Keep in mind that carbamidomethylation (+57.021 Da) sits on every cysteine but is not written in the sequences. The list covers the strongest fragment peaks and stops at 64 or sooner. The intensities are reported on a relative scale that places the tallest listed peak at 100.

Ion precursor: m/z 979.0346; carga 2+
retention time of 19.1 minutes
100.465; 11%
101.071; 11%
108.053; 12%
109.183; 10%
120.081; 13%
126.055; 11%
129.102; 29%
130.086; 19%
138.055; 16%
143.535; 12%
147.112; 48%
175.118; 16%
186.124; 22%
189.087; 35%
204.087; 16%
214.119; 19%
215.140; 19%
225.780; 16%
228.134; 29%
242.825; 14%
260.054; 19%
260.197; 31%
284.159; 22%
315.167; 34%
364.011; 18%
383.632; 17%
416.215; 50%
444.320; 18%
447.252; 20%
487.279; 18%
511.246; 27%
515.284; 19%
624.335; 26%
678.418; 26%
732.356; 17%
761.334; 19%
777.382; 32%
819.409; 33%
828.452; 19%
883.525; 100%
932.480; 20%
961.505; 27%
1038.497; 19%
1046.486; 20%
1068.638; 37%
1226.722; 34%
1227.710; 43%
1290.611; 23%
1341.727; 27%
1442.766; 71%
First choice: TSINVTDSAGKPVNEALLK
Chance of being right: 99%
PTMs: none | Formula: C84H145N23O30 | Bonds covered: 11 of 18 | Source protein: Outer membrane protein assembly factor BamC (bamC, Q9KQ48) | Species: Vibrio cholerae | Precursor neutral mass: 1956.055 Da | Order not shown by the fragments: T1-S2, S8-A9, G10-K11, P12-E15, A16-L17
Peak labels: y8 (883.525); y14 (1442.766); b4 (416.215); y1 (147.112); y10 (1068.638); b2 (189.087); internal SIN (315.167); y12 (1226.722); y2 (260.197); y1-H2O (129.102); internal IN (228.134); y13 (1341.727); internal PVNEAL (624.335); internal GK (186.124); b3-H2O (284.159); y1-NH3 (130.086); internal NV (214.119); y16^2 (828.452); b5 (515.284); y4 (444.320)

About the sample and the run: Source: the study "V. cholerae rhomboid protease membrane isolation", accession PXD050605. The biological material was derived from Vibrio cholerae O1 biovar El Tor str. N16961. Sample conditions: strain: N16961; material: membrane fraction; fraction: gel band 10. Proteins were proteolysed with trypsin. Instrument = Orbitrap Fusion Lumos.